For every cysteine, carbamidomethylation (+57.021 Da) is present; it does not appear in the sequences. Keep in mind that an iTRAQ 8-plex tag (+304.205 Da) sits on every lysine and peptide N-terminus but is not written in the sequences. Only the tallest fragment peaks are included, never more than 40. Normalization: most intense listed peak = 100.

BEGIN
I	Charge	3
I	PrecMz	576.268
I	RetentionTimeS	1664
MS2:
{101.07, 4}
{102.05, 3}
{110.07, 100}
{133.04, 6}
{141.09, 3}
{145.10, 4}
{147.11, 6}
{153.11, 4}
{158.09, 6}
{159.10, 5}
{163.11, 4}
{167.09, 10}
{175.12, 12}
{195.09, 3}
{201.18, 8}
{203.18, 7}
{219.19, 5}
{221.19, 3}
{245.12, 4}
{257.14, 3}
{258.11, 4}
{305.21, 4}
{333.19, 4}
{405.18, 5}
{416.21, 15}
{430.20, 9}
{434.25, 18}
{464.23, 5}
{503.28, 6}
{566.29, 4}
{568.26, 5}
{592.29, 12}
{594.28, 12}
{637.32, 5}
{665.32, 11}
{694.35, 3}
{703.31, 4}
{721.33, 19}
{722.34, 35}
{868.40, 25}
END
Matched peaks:
y1 +R 175.12
y3 +AS 333.19
y4 +M 464.23
y5 +Q 592.29
y6 +E 721.33
y7 +F 868.40
b1 +E 434.25
b2 +C 594.28
b3 +A 665.32
b4 +G 722.34
b5++ +H 430.20
b7++ +FE 568.26
y1-NH3 158.09
y2-NH3 245.12
y6-H2O 703.31
a2 566.29
a3 637.32
a4 694.35
int(GH-CO) 167.09
int(GH) 195.09
int(EQ) 258.11
int(FEQ) 405.18
imm. Q 101.07
imm. E 102.05
imm. H 110.07
imm. C(cam) 133.04
cleaved tag 305.21
Top hit: ECAGHFEQMASR [very high]
Mods: only the fixed ones; Chemical formula: C64[13C]7H111N22[15N]O23S2; Calculated mass: 1725.7870 Da; Share of listed intensity explained: 82%; Backbone bonds with an ion: 10 of 11; Precursor neutral mass: 1725.782 Da; Stretches of unproven order: A10-S11

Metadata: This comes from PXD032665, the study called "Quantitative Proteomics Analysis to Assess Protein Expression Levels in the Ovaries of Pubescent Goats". Sample species: Capra hircus. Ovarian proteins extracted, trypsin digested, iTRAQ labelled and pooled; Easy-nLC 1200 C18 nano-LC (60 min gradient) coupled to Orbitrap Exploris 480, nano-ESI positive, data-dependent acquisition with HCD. Recorded for this sample: strain: Anhui white goat; material: ovary; itraq mix: prepubertal and pubertal ovaries. Peptides were generated by digestion with trypsin.